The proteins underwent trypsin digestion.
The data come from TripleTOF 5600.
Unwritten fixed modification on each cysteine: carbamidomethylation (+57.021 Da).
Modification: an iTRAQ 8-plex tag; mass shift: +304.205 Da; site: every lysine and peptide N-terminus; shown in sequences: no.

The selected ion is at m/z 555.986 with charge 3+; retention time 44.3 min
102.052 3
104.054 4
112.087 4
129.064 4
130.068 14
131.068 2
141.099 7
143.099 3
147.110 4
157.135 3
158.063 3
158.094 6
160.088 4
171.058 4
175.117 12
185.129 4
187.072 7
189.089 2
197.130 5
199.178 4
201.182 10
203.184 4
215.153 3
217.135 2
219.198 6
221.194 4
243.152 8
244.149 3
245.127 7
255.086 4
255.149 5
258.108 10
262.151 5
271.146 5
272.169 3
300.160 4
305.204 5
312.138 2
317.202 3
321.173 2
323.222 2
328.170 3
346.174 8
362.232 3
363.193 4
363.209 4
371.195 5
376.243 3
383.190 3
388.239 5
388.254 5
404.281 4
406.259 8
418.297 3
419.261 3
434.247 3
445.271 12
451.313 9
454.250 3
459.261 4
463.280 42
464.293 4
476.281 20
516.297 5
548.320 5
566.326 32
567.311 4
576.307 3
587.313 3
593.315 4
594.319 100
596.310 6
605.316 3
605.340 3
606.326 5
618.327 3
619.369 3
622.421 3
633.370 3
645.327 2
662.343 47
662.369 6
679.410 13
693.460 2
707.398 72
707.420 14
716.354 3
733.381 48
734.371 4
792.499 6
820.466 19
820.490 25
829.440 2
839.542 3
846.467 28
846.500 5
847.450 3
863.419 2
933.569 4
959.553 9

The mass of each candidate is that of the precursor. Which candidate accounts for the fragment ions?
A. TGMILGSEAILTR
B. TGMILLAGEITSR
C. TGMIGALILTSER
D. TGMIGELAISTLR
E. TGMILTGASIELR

Answer: B

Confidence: confident, 99%
Peaks accounted for: 175.117 y1 | 262.151 y2 | 363.193 y3 | 476.281 y4 | 605.316 y5 | 662.343 y6 | 733.381 y7 | 846.467 y8 | 959.553 y9 | 406.259 b1 | 463.280 b2 | 594.319 b3 | 707.398 b4 | 820.490 b5 | 933.569 b6 | 158.094 y1-NH3 | 245.127 y2-NH3 | 346.174 y3-NH3 | 459.261 y4-NH3 | 587.313 y5-H2O | 645.327 y6-NH3 | 716.354 y7-NH3 | 829.440 y8-NH3 | 445.271 b2-H2O | 576.307 b3-H2O | 566.326 a3 | 679.410 a4 | 129.064 int. AG | 185.129 int. LA | 187.072 int. GE | 258.108 int. AGE | 104.054 immonium M | 112.087 immonium R-NH3